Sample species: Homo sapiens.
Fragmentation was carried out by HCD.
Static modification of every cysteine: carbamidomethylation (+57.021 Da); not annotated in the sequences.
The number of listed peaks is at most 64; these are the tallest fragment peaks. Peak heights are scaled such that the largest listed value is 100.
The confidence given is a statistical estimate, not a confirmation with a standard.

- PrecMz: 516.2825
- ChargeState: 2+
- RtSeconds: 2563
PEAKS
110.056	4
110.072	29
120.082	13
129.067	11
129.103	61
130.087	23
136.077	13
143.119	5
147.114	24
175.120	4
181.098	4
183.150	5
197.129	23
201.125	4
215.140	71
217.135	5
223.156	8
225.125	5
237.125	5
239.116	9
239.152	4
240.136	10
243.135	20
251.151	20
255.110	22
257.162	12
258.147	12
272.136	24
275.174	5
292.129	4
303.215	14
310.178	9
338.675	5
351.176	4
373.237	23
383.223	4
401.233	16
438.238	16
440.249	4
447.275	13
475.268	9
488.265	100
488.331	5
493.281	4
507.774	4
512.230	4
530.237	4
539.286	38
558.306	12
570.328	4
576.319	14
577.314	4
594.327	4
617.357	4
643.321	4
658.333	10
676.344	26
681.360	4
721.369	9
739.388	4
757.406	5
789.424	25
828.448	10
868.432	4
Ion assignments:
m/z 110.072: Imm-H
m/z 129.103: y1-H2O
m/z 130.087: y1-NH3
m/z 136.077: Imm-Y
m/z 147.114: y1
m/z 215.140: a2
m/z 223.156: internal LH-CO
m/z 225.125: b2-H2O
m/z 239.116: internal HT
m/z 243.135: b2
m/z 251.151: internal LH
m/z 257.162: y2-H2O
m/z 258.147: y2-NH3
m/z 275.174: y2
m/z 292.129: internal YQ
m/z 338.675: y5^2
m/z 438.238: y3
m/z 475.268: b4-H2O
m/z 493.281: b4
m/z 507.774: precursor-NH3^2
m/z 530.237: internal HTYQ
m/z 539.286: y4
m/z 576.319: b5-H2O
m/z 594.327: b5
m/z 658.333: y5-H2O
m/z 676.344: y5
m/z 739.388: b6-H2O
m/z 789.424: y6
m/z 868.432: b7-NH3
Sequences that fit: {"EILHTYQK": "confident"}
PTMs: none
Chemical formula: C47H74N12O14
Share of listed intensity explained: 55%
Bond coverage: 6 of 7
Residues whose order the peaks leave open: E1-I2